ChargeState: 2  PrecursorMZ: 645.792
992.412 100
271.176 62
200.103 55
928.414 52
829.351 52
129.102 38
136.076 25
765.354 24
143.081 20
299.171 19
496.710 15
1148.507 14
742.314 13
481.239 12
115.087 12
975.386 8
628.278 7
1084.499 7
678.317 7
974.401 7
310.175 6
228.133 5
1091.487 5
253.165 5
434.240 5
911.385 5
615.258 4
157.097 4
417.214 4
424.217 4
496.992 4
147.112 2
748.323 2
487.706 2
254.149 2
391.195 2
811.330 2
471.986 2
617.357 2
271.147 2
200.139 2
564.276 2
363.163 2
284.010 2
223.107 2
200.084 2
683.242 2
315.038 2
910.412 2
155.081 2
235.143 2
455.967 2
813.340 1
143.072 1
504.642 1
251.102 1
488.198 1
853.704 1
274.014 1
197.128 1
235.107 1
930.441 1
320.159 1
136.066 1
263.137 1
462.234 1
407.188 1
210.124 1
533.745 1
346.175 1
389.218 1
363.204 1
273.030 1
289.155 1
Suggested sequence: AAGVYSNM[Oxidation]GNYK - high
Modifications: oxidation on M8
Theoretical neutral mass: 1289.5710 Da
Protein: Dipeptidyl peptidase 3 (DPP3, Q9NY33)
Location: 96-107
Order taken from the database: none
Ion assignments: 115.087 -> a2; 129.102 -> y1-H2O; 136.076 -> imm. Y; 143.081 -> b2; 147.112 -> y1; 157.097 -> GV internal; 200.103 -> b3; 223.107 -> YS-CO internal; 228.133 -> AGV internal; 235.143 -> VY-CO internal; 251.102 -> YS internal; 263.137 -> VY internal; 271.176 -> a4; 299.171 -> b4; 310.175 -> y2; 320.159 -> GVY internal; 391.195 -> AGVY internal; 407.188 -> y3-NH3; 424.217 -> y3; 434.240 -> a5; 462.234 -> b5; 481.239 -> y4; 487.706 -> y8-H2O^2; 488.198 -> y8-NH3^2; 496.710 -> y8^2; 564.276 -> y5-CH4SO; 628.278 -> y5; 678.317 -> y6-CH4SO; 742.314 -> y6; 765.354 -> y7-CH4SO; 811.330 -> y7-H2O; 829.351 -> y7; 928.414 -> y8-CH4SO; 974.401 -> y8-H2O; 975.386 -> y8-NH3; 992.412 -> y8; 1084.499 -> y10-CH4SO; 1091.487 -> y9; 1148.507 -> y10

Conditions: Sample species: Homo sapiens. Fragmentation technique: HCD.